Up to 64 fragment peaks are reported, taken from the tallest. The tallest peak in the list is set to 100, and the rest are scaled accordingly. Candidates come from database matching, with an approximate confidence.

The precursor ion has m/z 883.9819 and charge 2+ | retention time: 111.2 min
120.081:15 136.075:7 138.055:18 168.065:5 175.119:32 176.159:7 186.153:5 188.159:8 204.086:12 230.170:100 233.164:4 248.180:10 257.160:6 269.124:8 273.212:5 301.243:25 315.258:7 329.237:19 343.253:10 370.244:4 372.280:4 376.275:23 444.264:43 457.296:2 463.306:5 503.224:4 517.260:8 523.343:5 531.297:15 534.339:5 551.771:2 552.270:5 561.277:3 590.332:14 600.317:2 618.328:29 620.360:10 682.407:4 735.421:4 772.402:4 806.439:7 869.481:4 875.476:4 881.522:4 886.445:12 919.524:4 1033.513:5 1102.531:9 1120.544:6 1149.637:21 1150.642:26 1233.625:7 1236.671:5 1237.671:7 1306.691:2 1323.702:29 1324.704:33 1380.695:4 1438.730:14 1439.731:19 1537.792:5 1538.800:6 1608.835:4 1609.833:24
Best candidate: [TMT6plex]-VDSSPGNFSLFIVR (0.99)
Mods: a TMT 6/10/11-plex tag on the N-terminus
Molecular formula: C78[13C]4H128N19[15N]O23
Monoisotopic mass: 1765.9566 Da
Mass error: -4.1 ppm
Share of listed intensity explained: 70%
Organism: Drosophila melanogaster
Precursor neutral mass: 1765.949 Da
Order not fixed by the main ion series: P5-G6, I12-V13
Peak annotations: 230.170 (tag ion), 444.264 (b2), 1324.704 (y12 13C), 175.119 (y1), 1323.702 (y12), 618.328 (b4), 1150.642 (y10 13C), 301.243 (a1), 1149.637 (y10), 329.237 (b1), 1439.731 (y13 13C), 531.297 (b3), 120.081 (immonium F), 590.332 (a4), 1438.730 (y13), 886.445 (b7), 1102.531 (b9-H2O), 269.124 (internal PGN), 1233.625 (b10), 1237.671 (y11 13C), 257.160 (y2-NH3), 1120.544 (b9), 534.339 (y4), 1236.671 (y11), 1033.513 (b8), 1380.695 (b11), 881.522 (y7), 772.402 (b6), 875.476 (p-NH3^2+), 370.244 (y3-NH3), 503.224 (internal PGNFS), 600.317 (b4-H2O)

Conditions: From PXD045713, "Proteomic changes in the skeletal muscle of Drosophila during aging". Species: Drosophila melanogaster. Sample details: run type: fraction series; strain: w1118; material: thorax (skeletal muscle), male; mixed conditions: age 1 week and 8 weeks; fraction: 4. Peptides were produced with trypsin as the protease. Fragmentation: HCD; instrument: Orbitrap Fusion.